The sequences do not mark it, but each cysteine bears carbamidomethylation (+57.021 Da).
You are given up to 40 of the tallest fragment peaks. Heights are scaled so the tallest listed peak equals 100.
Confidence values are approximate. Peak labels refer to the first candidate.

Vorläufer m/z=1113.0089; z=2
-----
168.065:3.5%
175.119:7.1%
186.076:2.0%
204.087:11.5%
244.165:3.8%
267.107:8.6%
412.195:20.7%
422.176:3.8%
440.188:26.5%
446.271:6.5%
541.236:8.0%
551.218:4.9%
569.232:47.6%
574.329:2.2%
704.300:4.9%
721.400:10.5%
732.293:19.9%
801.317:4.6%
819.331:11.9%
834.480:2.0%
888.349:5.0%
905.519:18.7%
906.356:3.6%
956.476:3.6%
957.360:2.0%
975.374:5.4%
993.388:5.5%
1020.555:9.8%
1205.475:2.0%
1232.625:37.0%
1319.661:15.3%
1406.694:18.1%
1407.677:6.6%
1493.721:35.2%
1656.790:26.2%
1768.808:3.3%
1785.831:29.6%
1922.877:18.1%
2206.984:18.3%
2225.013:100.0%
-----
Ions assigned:
y1: 175.119
y4: 446.271
y5: 574.329
y6: 721.400
y7: 834.480
y8: 905.519
y9: 1020.555
y11: 1232.625
y12: 1319.661
y13: 1406.694
y14: 1493.721
y15: 1656.790
y16: 1785.831
y17: 1922.877
b5: 440.188
b6: 569.232
b7: 732.293
b8: 819.331
b9: 906.356
b10: 993.388
b12: 1205.475
y16-NH3: 1768.808
b5-H2O: 422.176
b6-H2O: 551.218
b8-H2O: 801.317
b9-H2O: 888.349
b10-H2O: 975.374
a5: 412.195
a6: 541.236
a7: 704.300
precursor: 2225.013
HE internal: 267.107
Candidates:
1. SGSAHEYSSSPDDAIFQSLAR, probability 0.99
Mods: none
Chemical formula: C94H141N27O36
Theoretical neutral mass: 2224.0033 Da
Share of listed intensity explained: 91%
Bonds covered: 14 of 20
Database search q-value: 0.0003
Observed mass: 2224.003 Da
Residues whose order the peaks leave open: S1-A4, P11-D12, S18-A20

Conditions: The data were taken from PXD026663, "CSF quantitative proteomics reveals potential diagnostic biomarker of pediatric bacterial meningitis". Taxonomy: Homo sapiens. Label-free proteomics of cerebrospinal fluid from children with bacterial meningitis, viral meningitis and non-infected hospital controls. The aim is to find proteins that distinguish bacterial meningitis from the other groups as diagnostic biomarkers. Experimental condition: material: cerebrospinal fluid. Proteolysis: trypsin. Instrument | Q Exactive. Fragment peaks have been charge-reduced to 1+ wherever their charge could be determined.